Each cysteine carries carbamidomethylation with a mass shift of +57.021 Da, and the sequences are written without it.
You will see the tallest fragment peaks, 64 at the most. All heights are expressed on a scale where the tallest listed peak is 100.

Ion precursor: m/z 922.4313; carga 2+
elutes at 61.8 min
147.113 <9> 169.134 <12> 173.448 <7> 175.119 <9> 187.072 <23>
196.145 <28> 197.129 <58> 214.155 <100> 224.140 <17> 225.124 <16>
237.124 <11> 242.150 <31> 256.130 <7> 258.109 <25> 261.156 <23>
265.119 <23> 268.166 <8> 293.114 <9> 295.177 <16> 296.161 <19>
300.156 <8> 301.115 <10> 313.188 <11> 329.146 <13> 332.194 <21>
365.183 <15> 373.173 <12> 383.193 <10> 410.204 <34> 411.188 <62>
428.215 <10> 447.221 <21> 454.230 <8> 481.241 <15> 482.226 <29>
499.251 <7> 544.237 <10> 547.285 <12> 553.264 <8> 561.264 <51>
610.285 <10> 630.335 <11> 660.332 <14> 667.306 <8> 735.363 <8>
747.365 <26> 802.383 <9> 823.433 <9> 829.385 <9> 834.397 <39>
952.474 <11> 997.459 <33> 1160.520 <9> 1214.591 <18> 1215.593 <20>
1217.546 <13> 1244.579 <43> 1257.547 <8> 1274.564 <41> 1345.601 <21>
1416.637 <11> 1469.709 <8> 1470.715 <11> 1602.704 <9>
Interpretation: QIADAAGGYYSSVNDANK [firm, 99%]
Mods: none
Elemental formula: C78H118N22O30
Mass error: +5.2 ppm
Explained intensity: 69%
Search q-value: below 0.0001
Source protein: von Willebrand factor type A domain protein (HMPREF0397_0220, D5RAI5)
Protein positions: 341-358
Residues whose order the peaks leave open: Q1-I2
What each peak is: 214.155 [a2], 411.188 [b4-NH3], 561.264 [y5], 1274.564 [y12], 834.397 [y8], 410.204 [b4-H2O], 997.459 [y9], 242.150 [b2], 482.226 [b5-NH3], 747.365 [y7], 258.109 [ADA internal], 187.072 [AD internal], 261.156 [y2], 447.221 [y4], 332.194 [y3], 1345.601 [y13], 296.161 [b3-NH3], 224.140 [b2-H2O], 225.124 [b2-NH3], 295.177 [b3-H2O], 481.241 [b5-H2O], 660.332 [y6], 1217.546 [y11], 329.146 [VND internal], 313.188 [b3], 1416.637 [y14], 544.237 [y5-NH3], 610.285 [b7-NH3], 428.215 [b4], 301.115 [NDA internal], 829.385 [b9-H2O], 147.113 [y1], 1602.704 [y16], 1160.520 [y10], 667.306 [b8-NH3], 553.264 [b6-NH3], 300.156 [IAD internal], 1257.547 [y12-NH3], 499.251 [b5]

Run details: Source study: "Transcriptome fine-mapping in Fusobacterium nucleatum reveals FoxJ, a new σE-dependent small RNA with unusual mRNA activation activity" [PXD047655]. Species: Fusobacterium nucleatum subsp. nucleatum ATCC 23726. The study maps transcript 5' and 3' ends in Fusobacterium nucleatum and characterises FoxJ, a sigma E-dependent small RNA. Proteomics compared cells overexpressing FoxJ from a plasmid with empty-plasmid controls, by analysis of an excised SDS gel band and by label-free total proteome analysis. Sample conditions: strain: ATCC 23726; material: cells; genome: NZ_CP028109.1. The digesting enzyme was trypsin. Recorded with HCD fragmentation (instrument: Orbitrap Fusion).